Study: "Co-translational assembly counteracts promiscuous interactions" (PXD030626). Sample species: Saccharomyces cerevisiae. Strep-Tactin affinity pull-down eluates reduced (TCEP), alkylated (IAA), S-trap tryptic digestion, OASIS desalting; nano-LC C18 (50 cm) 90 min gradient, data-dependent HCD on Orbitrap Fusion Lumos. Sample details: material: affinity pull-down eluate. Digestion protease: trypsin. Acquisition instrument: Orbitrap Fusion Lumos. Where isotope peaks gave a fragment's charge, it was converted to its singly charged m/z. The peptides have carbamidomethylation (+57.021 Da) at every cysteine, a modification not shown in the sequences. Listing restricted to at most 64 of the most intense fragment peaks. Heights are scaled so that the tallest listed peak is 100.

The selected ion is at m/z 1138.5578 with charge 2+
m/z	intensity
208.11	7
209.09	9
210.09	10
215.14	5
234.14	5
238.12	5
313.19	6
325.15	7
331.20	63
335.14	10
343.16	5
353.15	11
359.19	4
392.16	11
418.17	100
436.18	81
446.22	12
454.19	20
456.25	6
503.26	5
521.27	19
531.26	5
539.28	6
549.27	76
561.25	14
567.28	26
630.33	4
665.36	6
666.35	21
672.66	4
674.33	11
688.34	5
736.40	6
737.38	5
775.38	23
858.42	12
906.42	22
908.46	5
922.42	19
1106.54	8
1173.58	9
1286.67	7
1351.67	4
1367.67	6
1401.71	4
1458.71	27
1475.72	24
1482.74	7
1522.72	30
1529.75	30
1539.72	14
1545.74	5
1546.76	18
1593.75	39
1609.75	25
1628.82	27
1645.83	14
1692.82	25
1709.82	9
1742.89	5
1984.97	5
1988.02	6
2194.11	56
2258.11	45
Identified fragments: 208.11 = b2-H2O; 209.09 = b2-NH3; 234.14 = y2; 313.19 = y3-H2O; 331.20 = y3; 343.16 = int(PGST); 353.15 = b4-NH3; 359.19 = int(GSTI); 446.22 = y4; 454.19 = b5-NH3; 456.25 = int(PGSTI); 561.25 = y5; 567.28 = b6-NH3; 665.36 = b7-H2O; 666.35 = b7-NH3; 674.33 = y6; 736.40 = b8-H2O; 737.38 = b8-NH3; 775.38 = y7; 858.42 = y8-CH4SO; 922.42 = y8; 1106.54 = y10; 1173.58 = y11-CH4SO; 1286.67 = y12-CH4SO; 1458.71 = y14-CH4SO; 1522.72 = y14; 1529.75 = y15-CH4SO; 1593.75 = y15; 1628.82 = y16-CH4SO; 1692.82 = y16
Likeliest peptide: QPGSTIVAGDIMAIM[+15.9949]TLDDPSK (moderate) or QPGSTIVAGDIM[+15.9949]AIMTLDDPSK (very weak)
Same sequence; the site is what is uncertain.
Source protein: Acetyl-CoA carboxylase (ACC1, Q00955) | Location: 753-774 | Organism: Saccharomyces cerevisiae | Precursor neutral mass: 2275.101 Da